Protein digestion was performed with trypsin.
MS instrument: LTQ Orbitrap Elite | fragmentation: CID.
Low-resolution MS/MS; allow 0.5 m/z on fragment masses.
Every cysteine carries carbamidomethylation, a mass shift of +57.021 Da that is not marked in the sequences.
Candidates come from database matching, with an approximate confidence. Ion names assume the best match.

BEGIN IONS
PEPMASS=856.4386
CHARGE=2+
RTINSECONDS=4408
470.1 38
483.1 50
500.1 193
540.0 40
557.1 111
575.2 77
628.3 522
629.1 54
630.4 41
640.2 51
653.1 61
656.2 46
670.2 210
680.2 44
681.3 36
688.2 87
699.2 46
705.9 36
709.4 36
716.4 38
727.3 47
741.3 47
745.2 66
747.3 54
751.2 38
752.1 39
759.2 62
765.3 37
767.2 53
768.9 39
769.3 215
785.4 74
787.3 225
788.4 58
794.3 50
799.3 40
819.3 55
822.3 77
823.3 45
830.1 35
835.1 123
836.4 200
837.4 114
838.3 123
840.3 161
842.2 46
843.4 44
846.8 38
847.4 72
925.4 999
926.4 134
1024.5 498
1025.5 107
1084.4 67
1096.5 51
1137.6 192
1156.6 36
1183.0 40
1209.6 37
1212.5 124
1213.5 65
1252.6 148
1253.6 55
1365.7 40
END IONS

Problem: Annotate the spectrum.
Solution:
500.1  y4
628.3  y6
925.4  y9
1024.5  y10
1137.6  y11
1252.6  y12
1365.7  y13
747.3  y15^2
575.2  b6
688.2  b7
787.3  b8
1084.4  b11
1212.5  b13
483.1  y4-NH3
836.4  y8-H2O
557.1  b6-H2O
670.2  b7-H2O
769.3  b8-H2O
840.3  b9-H2O
847.4  prec-H2O^2
629.1  y6 13C
788.4  b8 13C
926.4  y9 13C
1025.5  y10 13C
1213.5  b13 13C
1253.6  y12 13C

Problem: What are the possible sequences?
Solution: SMGALDIVAPEGAPVER [99%]